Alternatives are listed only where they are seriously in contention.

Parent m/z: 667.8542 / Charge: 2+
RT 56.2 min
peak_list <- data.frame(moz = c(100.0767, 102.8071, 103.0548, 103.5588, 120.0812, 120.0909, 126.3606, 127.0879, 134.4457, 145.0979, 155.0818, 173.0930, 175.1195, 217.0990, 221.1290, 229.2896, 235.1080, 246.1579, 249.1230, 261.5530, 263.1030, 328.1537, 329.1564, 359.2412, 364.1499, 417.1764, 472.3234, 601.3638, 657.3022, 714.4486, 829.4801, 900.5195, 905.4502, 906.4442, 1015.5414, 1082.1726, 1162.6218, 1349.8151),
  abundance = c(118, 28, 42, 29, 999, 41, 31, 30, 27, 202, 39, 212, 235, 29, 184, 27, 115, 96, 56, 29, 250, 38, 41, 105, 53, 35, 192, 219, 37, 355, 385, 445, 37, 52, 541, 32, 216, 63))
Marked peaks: 175.1195 (y_1 +R); 246.1579 (y_2 +A); 359.2412 (y_3 +I); 472.3234 (y_4 +I); 601.3638 (y_5 +E); 714.4486 (y_6 +L); 829.4801 (y_7 +D); 900.5195 (y_8 +A); 1015.5414 (y_9 +D); 1162.6218 (y_10 +F); 173.0930 (b_2 +AT); 155.0818 (b_2-H2O); 417.1764 (b_4-H2O); 145.0979 (a_2); 221.1290 (internal TF-CO); 235.1080 (internal FD-CO); 249.1230 (internal TF); 263.1030 (internal FD); 364.1499 (internal TFD); 120.0812 (imm(F))
First choice: ATFDADLEIIAR
Estimated confidence: 99%
Runners-up: n/a
Formula: C59H95N15O20; Monoisotopic mass: 1333.6878 Da; Precursor neutral mass: 1333.694 Da

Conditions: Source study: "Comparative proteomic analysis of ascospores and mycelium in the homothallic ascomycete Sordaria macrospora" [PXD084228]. Taxon: Sordaria macrospora. The sample: genotype: wild type; medium: SWG medium. Peptides were produced with trypsin as the protease. Acquisition details: instrument Q Exactive HF, fragmentation HCD.